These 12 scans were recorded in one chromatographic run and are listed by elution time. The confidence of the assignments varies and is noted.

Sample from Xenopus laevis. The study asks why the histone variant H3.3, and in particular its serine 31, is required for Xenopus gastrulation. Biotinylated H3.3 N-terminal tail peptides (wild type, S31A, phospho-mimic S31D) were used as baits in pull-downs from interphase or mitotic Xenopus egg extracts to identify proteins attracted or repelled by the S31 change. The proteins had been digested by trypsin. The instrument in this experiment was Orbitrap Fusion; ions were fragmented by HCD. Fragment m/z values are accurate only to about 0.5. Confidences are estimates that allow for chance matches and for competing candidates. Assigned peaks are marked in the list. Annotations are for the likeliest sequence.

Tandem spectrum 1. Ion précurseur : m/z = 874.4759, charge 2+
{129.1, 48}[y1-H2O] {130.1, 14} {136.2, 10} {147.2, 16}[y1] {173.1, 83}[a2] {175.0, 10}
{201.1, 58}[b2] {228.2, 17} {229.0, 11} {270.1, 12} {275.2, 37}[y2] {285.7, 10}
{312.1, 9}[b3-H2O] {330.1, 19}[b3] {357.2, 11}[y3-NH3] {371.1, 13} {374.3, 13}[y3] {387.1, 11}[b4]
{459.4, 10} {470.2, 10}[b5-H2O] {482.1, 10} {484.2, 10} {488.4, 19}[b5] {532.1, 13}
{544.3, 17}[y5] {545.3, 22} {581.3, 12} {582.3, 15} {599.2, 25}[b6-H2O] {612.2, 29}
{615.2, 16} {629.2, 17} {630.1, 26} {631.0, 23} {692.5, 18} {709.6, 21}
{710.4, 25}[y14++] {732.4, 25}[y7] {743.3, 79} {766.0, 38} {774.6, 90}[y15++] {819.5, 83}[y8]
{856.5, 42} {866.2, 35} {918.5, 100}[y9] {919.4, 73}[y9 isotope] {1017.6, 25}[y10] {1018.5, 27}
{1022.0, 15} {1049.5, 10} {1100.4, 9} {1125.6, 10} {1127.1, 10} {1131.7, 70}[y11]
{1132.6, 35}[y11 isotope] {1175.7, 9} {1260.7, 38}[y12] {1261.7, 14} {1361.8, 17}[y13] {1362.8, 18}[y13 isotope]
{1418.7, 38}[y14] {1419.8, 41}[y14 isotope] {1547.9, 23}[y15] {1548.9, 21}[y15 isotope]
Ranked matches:
1) TVEGTENVVSSTGIVKK, tentative, 50%
2) TVEGTENVVSSTGLVKK, tentative, 50%
The I/L forms fit the peaks equally well.
Observed mass: 1746.937 Da

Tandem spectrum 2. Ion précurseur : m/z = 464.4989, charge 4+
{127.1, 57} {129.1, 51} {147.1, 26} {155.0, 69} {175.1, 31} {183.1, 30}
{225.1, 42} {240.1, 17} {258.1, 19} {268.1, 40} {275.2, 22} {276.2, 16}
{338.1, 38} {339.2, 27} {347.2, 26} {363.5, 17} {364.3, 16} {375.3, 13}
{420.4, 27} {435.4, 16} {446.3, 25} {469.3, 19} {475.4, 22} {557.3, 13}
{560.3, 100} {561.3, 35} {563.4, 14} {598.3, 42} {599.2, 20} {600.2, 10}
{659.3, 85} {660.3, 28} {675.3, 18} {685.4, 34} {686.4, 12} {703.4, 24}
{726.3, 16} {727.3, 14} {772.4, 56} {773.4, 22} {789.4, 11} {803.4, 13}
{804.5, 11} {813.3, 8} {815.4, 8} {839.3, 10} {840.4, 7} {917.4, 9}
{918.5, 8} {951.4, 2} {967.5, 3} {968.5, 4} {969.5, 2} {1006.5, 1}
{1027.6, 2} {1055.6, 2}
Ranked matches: no confident match
Observed mass: 1853.966 Da

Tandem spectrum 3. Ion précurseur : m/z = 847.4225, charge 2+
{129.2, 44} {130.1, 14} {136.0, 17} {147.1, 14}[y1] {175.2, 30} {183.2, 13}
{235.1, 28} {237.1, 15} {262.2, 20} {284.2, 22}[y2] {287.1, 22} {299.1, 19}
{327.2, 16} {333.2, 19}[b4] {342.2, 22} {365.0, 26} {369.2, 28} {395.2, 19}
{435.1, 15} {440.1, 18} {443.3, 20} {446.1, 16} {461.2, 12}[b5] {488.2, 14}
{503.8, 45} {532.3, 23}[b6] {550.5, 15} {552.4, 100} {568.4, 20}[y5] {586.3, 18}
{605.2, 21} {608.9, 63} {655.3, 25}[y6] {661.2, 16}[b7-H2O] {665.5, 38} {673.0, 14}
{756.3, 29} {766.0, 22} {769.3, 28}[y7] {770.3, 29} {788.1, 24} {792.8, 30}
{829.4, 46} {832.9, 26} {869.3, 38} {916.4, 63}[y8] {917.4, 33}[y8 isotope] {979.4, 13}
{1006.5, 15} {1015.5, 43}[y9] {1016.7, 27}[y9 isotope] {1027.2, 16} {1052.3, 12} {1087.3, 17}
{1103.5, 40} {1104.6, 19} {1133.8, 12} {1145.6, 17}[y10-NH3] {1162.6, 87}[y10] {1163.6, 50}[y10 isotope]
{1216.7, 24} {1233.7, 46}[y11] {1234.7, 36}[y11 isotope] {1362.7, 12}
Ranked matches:
1) SGTSQAFVFNSGLNHK, firm, 99%
Formula: C74H112N22O24
Error: +5.0 ppm
Bond coverage: 10 of 15
Observed mass: 1692.830 Da
Residues whose order the peaks leave open: S1-S4, G12-N14

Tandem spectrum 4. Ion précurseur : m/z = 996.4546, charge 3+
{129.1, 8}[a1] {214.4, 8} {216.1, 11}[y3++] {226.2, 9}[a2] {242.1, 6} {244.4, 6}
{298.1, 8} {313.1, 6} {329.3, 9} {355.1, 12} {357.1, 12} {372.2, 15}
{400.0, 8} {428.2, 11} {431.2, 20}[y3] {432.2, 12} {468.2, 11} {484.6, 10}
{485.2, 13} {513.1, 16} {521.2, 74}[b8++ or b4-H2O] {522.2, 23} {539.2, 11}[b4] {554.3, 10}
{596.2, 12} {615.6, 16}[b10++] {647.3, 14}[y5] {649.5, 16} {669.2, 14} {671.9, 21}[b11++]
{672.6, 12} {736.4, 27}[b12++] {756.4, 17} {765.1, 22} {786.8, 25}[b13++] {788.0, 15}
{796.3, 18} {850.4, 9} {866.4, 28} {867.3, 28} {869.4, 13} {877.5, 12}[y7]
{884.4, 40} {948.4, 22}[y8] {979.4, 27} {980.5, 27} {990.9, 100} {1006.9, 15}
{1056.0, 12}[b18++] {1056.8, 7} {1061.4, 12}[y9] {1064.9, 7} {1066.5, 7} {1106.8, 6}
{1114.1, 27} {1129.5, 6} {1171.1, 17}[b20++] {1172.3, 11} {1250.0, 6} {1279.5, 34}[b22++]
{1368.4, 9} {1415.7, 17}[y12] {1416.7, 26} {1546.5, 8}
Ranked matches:
1) RPREEEEDSTIETPEQIADDTDQQR, good, 90%
Formula: C119H191N37O53
Error: +1.1 ppm
Bond coverage: 10 of 24
Observed mass: 2986.342 Da
Residues whose order the peaks leave open: R1-E4, E5-T10, P14-Q16, T21-D22, Q23-R25

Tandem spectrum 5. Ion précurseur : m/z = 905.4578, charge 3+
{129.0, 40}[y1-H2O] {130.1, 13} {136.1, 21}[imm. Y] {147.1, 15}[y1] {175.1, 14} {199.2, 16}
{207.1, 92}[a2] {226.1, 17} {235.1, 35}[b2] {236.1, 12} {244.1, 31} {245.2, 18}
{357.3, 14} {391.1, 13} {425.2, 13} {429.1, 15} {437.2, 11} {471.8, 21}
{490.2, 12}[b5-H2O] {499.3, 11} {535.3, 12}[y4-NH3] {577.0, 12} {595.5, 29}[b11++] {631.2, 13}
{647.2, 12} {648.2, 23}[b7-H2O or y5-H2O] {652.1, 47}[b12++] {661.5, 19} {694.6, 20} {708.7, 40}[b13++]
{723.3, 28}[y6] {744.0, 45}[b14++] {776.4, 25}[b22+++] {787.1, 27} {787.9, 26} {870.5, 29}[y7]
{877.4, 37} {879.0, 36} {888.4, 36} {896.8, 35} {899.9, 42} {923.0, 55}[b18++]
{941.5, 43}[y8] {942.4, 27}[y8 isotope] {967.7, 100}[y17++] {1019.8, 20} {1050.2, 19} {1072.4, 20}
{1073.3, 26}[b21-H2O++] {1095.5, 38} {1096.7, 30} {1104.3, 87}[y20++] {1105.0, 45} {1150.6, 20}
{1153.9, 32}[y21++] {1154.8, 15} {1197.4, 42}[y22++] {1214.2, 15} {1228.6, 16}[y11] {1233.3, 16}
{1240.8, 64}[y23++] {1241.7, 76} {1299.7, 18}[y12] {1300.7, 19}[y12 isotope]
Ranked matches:
1) SFSSVGTDHRDLLASSLAFGNYNKK, firm, 99%
Formula: C119H184N34O39
Error: +2.1 ppm
Bond coverage: 14 of 24
Observed mass: 2713.352 Da
Residues whose order the peaks leave open: S1-F2, G6-D8, H9-D11, S15-L17, G20-Y22, N23-K24

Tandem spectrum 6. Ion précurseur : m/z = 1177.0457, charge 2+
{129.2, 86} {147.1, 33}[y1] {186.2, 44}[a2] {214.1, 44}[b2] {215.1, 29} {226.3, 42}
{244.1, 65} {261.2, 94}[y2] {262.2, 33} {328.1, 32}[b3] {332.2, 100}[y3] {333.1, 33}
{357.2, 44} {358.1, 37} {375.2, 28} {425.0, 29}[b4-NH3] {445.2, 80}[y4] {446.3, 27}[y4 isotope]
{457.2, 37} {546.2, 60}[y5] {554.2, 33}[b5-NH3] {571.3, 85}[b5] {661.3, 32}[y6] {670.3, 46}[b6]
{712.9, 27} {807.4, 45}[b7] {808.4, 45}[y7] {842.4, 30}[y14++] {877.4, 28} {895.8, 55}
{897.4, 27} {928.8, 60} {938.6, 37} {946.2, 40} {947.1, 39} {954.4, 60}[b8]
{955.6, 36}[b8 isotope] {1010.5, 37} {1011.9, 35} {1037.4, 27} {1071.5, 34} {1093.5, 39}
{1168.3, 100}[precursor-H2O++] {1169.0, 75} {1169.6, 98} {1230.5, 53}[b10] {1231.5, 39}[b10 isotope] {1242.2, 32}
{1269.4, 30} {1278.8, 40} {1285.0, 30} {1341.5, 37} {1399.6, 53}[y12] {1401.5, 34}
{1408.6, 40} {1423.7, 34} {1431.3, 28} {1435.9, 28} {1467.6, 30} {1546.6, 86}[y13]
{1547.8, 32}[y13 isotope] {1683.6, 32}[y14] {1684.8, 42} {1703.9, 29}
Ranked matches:
1) NVNNEVHFFENSNFDTIANK, firm, 99%
Formula: C103H149N29O35
Error: -0.1 ppm
Bond coverage: 14 of 19
Protein: Eukaryotic translation initiation factor 2A (eif2a.L, A0A1L8GAF3)
Observed mass: 2352.077 Da
Residues whose order the peaks leave open: N1-V2, N4-E5, F9-E10, N11-N13

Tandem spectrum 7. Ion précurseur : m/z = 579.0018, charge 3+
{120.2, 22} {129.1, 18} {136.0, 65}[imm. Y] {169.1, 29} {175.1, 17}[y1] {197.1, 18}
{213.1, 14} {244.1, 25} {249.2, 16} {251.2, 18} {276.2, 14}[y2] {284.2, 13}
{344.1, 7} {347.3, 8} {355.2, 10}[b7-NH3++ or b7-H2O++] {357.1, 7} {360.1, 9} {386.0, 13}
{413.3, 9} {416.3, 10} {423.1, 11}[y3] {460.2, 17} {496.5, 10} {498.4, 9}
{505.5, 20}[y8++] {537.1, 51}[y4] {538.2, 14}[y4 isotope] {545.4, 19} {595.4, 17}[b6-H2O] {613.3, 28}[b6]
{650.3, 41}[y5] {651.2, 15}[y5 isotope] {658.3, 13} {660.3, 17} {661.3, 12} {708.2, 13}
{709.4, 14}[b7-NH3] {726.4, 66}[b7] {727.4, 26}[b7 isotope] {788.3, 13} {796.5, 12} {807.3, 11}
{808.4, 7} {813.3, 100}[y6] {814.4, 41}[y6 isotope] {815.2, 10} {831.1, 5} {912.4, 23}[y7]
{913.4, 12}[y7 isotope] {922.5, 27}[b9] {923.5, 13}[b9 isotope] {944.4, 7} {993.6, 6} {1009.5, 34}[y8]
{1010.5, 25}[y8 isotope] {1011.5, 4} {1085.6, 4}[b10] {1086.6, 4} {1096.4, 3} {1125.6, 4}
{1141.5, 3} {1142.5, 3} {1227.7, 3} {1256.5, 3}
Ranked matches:
1) KANVVTLPVYLNFTR, firm, 99%
Formula: C81H131N21O21
Error: +0.4 ppm
Bond coverage: 9 of 14
Observed mass: 1733.984 Da
Residues whose order the peaks leave open: K1-T6

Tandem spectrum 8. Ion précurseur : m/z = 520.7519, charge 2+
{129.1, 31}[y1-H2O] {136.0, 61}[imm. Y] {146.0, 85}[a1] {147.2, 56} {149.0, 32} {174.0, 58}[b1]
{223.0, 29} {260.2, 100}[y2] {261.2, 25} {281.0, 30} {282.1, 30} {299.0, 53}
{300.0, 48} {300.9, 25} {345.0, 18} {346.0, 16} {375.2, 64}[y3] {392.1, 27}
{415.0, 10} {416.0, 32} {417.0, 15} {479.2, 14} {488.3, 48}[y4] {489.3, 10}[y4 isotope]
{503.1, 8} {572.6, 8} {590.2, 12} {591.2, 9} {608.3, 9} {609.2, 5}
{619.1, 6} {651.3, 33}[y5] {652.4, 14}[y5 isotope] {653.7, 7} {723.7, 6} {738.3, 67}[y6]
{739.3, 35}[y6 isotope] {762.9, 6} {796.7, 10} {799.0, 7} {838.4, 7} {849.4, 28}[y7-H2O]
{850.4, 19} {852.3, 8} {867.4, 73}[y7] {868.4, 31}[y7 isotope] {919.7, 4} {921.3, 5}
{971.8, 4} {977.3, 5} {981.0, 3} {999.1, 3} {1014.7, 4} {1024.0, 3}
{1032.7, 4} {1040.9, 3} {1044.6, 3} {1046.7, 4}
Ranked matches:
1) [Acetyl]-MESYLDLK, firm, 99%
Formula: C46H73N9O16S
Error: -0.3 ppm
Bond coverage: 6 of 7
Protein: MGC84289 protein (paics.S, Q6GLT0)
Observed mass: 1039.489 Da
Residues whose order the peaks leave open: L7-K8

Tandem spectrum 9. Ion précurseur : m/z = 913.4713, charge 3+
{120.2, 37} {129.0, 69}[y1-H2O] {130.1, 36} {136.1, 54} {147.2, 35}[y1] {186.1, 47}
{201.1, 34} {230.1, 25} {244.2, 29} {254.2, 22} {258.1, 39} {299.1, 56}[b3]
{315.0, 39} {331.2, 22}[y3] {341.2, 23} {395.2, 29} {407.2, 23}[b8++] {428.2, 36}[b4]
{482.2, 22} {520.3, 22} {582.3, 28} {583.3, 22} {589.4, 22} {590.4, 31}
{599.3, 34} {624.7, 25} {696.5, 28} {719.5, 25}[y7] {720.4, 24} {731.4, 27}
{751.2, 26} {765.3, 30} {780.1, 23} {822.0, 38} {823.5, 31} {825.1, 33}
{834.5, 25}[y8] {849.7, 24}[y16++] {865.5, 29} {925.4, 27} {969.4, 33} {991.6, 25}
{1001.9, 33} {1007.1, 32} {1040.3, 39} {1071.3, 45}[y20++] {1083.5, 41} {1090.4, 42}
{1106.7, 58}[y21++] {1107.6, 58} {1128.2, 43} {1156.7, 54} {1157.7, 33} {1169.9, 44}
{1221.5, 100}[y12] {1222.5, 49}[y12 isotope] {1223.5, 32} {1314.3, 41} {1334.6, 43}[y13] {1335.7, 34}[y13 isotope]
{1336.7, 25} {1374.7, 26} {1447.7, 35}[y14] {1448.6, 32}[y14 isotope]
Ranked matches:
1) IGQEVATNDLHLLLGSENDSLGMLAK, firm, 99%
Formula: C117H196N32O41S
Error: -1.3 ppm
Bond coverage: 13 of 25
Observed mass: 2737.392 Da
Residues whose order the peaks leave open: I1-Q3, T7-N8, D9-L10, H11-L12, G15-N18, S20-M23, L24-A25

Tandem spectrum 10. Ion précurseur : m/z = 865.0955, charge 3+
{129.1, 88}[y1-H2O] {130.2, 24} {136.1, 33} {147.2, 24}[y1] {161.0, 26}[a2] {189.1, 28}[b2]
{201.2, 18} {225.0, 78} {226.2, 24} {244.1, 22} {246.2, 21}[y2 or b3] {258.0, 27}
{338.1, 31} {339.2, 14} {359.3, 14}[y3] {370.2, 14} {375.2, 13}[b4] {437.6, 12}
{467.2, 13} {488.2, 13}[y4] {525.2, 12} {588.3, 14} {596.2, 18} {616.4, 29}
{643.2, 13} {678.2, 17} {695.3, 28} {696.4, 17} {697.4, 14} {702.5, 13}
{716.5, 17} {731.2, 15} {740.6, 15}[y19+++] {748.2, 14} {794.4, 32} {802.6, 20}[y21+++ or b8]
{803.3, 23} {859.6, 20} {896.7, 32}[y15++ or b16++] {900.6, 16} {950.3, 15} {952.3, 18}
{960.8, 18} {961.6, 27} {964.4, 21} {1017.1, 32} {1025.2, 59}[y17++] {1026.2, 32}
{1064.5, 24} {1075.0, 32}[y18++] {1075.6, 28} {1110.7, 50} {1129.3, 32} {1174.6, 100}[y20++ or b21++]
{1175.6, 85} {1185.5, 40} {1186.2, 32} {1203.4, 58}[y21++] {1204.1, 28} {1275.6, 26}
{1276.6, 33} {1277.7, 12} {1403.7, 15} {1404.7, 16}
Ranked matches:
1) GMGEAVQEFVDKEEKDALEELVK, firm, 99%
Formula: C112H181N27O41S
Error: +0.7 ppm
Bond coverage: 7 of 22
Observed mass: 2592.265 Da
Residues whose order the peaks leave open: G1-M2, G3-E4, Q7-E19, L21-V22

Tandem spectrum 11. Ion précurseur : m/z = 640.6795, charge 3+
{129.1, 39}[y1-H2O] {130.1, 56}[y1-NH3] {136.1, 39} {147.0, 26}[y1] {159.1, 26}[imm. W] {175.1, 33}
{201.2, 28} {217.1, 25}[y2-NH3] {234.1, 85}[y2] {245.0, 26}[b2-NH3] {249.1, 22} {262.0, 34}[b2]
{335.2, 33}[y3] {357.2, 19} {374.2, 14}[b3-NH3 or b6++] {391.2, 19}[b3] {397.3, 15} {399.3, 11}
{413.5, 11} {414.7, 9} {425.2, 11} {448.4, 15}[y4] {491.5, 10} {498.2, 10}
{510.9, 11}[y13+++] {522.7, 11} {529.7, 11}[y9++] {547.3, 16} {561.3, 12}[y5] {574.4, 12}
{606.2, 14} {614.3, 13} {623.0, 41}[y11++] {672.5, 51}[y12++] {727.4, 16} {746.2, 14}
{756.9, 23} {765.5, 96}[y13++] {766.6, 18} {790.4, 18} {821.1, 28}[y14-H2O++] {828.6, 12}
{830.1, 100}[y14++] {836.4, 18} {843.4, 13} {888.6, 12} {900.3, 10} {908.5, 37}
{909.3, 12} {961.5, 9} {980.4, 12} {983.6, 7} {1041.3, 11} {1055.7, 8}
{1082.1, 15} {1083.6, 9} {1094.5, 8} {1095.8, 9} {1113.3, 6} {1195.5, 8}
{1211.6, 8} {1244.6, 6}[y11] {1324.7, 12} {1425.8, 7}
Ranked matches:
1) NFEWVADRVELLLTSK, firm, 99%
Formula: C88H138N22O26
Error: +0.7 ppm
Bond coverage: 10 of 15
Protein: MGC84289 protein (paics.S, Q6GLT0)
Observed mass: 1919.017 Da
Residues whose order the peaks leave open: N1-F2, A6-D7, R8-L11

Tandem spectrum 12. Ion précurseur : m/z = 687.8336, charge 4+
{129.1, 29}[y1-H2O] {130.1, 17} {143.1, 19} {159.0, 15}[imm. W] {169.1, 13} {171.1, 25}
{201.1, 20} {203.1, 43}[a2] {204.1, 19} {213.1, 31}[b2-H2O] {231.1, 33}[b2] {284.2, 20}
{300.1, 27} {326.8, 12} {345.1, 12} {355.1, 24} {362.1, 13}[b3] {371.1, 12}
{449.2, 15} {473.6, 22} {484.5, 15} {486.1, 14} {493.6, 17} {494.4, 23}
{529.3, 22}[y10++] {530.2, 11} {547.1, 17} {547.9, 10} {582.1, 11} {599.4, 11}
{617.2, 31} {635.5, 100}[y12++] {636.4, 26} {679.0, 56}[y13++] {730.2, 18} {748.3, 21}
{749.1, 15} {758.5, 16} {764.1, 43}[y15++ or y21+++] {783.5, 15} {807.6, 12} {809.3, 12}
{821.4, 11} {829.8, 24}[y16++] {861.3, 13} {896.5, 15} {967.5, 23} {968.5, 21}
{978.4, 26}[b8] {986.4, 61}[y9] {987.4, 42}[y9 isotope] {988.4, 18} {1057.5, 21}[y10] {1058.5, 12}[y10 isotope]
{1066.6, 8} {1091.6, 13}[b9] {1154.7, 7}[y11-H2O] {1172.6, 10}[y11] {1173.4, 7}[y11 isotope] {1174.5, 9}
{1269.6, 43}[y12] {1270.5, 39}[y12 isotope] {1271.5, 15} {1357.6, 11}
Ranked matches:
1) MVMPAWFDLMGLSPDAPEDEAGIKK, firm, 99%
Formula: C123H190N28O37S3
Error: +1.6 ppm
Bond coverage: 9 of 24
Observed mass: 2747.305 Da
Residues whose order the peaks leave open: M1-V2, P4-D8, M10-L12, P17-K25